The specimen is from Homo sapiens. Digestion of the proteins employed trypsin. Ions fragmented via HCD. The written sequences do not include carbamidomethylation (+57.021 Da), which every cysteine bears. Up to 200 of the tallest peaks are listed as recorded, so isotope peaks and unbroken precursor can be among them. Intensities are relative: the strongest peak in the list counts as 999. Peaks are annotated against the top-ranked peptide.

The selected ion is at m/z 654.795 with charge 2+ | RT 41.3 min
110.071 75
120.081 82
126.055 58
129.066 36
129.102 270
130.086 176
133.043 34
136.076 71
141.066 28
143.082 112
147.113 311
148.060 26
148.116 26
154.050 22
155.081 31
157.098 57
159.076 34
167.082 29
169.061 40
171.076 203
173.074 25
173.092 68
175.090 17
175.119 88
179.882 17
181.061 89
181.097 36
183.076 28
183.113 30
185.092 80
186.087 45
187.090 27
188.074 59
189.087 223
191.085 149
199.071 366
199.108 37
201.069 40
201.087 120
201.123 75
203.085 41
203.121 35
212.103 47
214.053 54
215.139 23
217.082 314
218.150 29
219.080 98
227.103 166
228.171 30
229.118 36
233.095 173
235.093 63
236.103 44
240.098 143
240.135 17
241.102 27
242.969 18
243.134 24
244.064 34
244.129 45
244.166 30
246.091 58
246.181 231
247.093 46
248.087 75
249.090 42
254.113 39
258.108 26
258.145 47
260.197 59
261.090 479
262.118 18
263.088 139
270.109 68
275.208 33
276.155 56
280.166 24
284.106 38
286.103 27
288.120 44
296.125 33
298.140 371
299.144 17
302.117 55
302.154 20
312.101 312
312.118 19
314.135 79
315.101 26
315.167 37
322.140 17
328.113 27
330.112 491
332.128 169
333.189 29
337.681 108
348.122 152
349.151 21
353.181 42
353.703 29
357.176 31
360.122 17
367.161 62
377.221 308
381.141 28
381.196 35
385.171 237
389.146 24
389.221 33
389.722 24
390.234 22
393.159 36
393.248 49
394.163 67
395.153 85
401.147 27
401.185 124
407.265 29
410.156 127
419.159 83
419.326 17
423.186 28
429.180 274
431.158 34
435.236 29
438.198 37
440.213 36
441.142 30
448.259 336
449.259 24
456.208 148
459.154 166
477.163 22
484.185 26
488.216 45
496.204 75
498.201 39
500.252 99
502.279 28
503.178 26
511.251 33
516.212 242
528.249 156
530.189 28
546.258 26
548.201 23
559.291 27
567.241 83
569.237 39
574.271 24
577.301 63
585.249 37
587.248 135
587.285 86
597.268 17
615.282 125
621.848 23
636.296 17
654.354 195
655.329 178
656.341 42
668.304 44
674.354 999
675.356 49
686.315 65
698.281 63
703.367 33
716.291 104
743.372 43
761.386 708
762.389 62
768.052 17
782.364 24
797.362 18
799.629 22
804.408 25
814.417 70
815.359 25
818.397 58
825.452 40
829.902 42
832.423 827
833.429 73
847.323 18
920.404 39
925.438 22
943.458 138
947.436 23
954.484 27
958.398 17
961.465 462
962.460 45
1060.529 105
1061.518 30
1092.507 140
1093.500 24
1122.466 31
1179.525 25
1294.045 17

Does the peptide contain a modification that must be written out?
No modifications to list.

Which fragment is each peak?
147.113: y1 +K | 246.181: y2 +V | 377.221: y3 +M | 448.259: y4 +A | 577.301: y5 +E | 674.354: y6 +P | 337.681: y6²⁺ | 761.386: y7 +S | 381.196: y7²⁺ | 832.423: y8 +A | 961.465: y9 +E | 1092.507: y10 +M | 217.082: b2 +ES | 348.122: b3 +M | 477.163: b4 +E | 548.201: b5 +A | 129.102: y1-H2O | 130.086: y1-NH3 | 228.171: y2-H2O | 559.291: y5-H2O | 743.372: y7-H2O | 814.417: y8-H2O | 943.458: y9-H2O | 199.071: b2-H2O | 330.112: b3-H2O | 459.154: b4-H2O | 530.189: b5-H2O | 189.087: a2 | 141.066: int AS-H2O | 157.098: int SP-CO | 159.076: int AS | 167.082: int SP-H2O | 173.092: int EA-CO | 175.090: int AM-CO | 183.076: int EA-H2O | 185.092: int SP | 191.085: int SM-CO | 199.108: int PE-CO | 201.069: int SM-H2O | 201.087: int EA | 203.085: int AM | 219.080: int SM | 227.103: int PE | 233.095: int ME-CO | 261.090: int ME | 270.109: int EAS-H2O | 288.120: int EAS | 296.125: int SPE-H2O | 298.140: int PEA | 302.154: int AMV | 314.135: int SPE | 332.128: int MEA | 385.171: int EASP | 419.159: int SMEA | 429.180: int PEAM | 528.249: int PEAMV | 148.116: y1+i | 299.144: int PEA+i | 449.259: y4+i | 675.356: y6+i | 762.389: y7+i | 833.429: y8+i | 962.460: y9+i

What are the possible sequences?
ESMEASPEAMVK
Certainty: high

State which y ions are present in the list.
y1, y2, y3, y4, y5, y6, y7, y8, y9 and y10.

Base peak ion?
The peak at m/z 674.354 is assigned to y6, which represents the last 6 residues (PEAMVK), charge 1+.